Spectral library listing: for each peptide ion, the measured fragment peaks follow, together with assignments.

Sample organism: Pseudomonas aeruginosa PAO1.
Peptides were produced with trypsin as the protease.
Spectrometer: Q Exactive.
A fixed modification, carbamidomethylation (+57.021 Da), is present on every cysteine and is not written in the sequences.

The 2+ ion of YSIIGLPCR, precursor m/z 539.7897
    155.082; 956
    158.093; 486 (y1-NH3)
    171.112; 377 (int(IG))
    173.092; 824
    173.128; 560 (int(SI-CO))
    175.119; 2192 (y1)
    183.149; 395
    185.092; 487
    199.180; 1970
    201.086; 685
    201.123; 2340 (int(SI))
    213.086; 669
    223.107; 1977 (a2)
    229.117; 402
    233.092; 777 (b2-H2O)
    246.181; 644
    251.102; 1919 (b2)
    346.175; 1904 (b3-H2O)
    372.456; 465
    410.850; 551
    415.174; 2510 (y3-NH3)
    432.203; 2184 (y3)
    545.281; 540 (y4)
    602.306; 9999 (y5)
    624.307; 576
    715.388; 5922 (y6)
    735.424; 675
    825.315; 690
    828.470; 1847 (y7)
    915.498; 633 (y8)
Confidence in the match: very high